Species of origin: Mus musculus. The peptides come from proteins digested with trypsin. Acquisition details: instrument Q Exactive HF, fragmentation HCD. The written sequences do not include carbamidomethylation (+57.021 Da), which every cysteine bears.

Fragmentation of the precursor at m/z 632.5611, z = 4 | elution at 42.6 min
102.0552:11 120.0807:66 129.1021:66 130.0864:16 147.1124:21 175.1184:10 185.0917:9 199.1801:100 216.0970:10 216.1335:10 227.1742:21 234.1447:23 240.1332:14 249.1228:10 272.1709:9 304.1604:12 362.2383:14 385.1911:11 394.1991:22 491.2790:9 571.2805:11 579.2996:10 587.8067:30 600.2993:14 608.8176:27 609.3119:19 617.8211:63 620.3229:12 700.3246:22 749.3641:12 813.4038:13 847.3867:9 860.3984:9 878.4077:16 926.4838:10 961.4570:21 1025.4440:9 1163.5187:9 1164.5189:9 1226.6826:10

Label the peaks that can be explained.
| m/z | ion |
|---|---|
| 147.1124 | y1+ +K |
| 234.1447 | y2+ +S |
| 362.2383 | y3+ +K |
| 491.2790 | y4+ +E |
| 620.3229 | y5+ +E |
| 749.3641 | y6+ +E |
| 878.4077 | y7+ +E |
| 1025.4440 | y8+ +M(ox) |
| 227.1742 | b2+ +LL |
| 926.4838 | b8+ |
| 587.8067 | b10++ +FT |
| 129.1021 | y1-H2O+ |
| 130.0864 | y1-NH3+ |
| 216.1335 | y2-H2O+ |
| 860.3984 | y7-H2O+ |
| 579.2996 | b10-NH3++ |
| 199.1801 | a2+ |
| 216.0970 | int(TN) |
| 249.1228 | int(FT) |
| 102.0552 | immonium E |
| 120.0807 | immonium F |

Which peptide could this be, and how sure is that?
LLEDRVAEFTTNLM(ox)EEEEKSK
Est. probability: 99%

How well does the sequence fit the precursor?
That is an error of -0.3 ppm, since the calculated m/z is 632.5613.

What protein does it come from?
Myosin-9 (Myh9, Q8VDD5), residues 996 to 1016.